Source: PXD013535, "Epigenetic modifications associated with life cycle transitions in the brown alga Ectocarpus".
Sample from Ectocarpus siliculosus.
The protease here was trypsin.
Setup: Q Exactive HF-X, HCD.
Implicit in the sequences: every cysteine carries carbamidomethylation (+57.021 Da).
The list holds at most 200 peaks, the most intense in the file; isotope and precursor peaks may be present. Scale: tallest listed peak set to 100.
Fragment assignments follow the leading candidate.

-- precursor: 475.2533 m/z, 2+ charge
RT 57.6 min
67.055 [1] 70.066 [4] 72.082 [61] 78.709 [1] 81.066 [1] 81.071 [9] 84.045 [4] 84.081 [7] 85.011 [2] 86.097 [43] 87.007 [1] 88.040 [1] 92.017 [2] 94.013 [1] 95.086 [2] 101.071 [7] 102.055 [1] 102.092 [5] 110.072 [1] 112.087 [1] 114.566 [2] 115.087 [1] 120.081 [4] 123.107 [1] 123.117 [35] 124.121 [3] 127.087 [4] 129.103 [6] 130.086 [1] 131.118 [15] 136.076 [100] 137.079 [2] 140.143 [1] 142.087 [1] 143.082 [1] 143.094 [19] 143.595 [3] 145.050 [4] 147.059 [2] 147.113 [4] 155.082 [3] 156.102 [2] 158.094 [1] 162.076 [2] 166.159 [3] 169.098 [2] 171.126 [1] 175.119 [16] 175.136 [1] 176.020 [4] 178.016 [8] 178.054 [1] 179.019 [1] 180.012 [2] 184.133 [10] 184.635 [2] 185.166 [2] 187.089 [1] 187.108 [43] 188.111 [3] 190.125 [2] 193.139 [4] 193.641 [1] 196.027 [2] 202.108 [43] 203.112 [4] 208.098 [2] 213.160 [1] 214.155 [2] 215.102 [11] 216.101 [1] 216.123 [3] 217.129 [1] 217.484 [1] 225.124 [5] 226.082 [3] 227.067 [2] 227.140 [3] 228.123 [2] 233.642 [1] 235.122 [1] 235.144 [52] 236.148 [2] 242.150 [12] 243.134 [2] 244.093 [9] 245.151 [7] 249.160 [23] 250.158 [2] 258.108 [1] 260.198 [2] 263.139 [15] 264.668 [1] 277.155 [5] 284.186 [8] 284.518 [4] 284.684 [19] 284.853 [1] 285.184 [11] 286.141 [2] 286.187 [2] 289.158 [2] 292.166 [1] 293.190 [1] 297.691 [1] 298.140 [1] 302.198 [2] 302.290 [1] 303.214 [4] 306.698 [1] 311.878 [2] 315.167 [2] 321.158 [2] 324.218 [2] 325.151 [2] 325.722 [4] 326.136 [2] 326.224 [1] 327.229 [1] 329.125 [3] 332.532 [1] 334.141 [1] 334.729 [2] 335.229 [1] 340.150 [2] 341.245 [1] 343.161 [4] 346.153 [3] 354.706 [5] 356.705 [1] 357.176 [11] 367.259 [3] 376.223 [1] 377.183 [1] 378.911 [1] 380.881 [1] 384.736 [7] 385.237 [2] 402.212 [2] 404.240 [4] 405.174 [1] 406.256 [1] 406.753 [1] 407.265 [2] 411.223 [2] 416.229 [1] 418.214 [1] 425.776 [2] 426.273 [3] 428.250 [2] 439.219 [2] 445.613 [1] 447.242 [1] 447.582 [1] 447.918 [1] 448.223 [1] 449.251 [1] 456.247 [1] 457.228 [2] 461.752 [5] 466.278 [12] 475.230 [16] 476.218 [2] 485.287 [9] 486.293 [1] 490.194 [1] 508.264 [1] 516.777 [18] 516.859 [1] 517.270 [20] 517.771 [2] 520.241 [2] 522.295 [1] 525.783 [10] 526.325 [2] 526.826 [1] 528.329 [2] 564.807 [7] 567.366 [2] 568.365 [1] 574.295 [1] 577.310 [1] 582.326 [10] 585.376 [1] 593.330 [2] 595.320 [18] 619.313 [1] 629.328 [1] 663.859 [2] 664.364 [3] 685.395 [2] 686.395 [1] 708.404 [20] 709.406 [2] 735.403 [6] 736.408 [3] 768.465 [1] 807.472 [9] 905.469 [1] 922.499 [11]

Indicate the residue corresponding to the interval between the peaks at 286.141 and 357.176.
The spacing of 71.035 matches alanine (A), whose residue mass is 71.037.

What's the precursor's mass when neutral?
948.492 Da, the result of (m/z minus 1.00728) times 2.

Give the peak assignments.
72.08 (imm(V)) | 84.08 (imm(K-NH3)) | 86.10 (imm(L/I)) | 88.04 (a1) | 120.08 (imm(F)) | 129.10 (y1-H2O) | 130.09 (y1-NH3) | 147.11 (y1) | 187.11 (a2) | 188.11 (a2 iso1) | 215.10 (b2) | 242.15 (int(VAA)) | 258.11 (int(AAD)) | 260.20 (y2) | 286.14 (b3) | 334.14 (int(ADF)) | 357.18 (b4) | 405.17 (int(AADF)) | 407.27 (y3) | 522.30 (y4) | 593.33 (y5) | 664.36 (y6) | 735.40 (y7) | 736.41 (y7 iso1)

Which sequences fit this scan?
DVAAADFIK (very strong)
Likely co-fragmented peptide: VYLQDVLEYKR (3+), giving 175.12 (y1) | 263.14 (b2) | 303.21 (y2) | 376.22 (b3) | 466.28 (y3) | 595.32 (y4) | 619.31 (b5) | 708.40 (y5) | 807.47 (y6) | 922.50 (y7)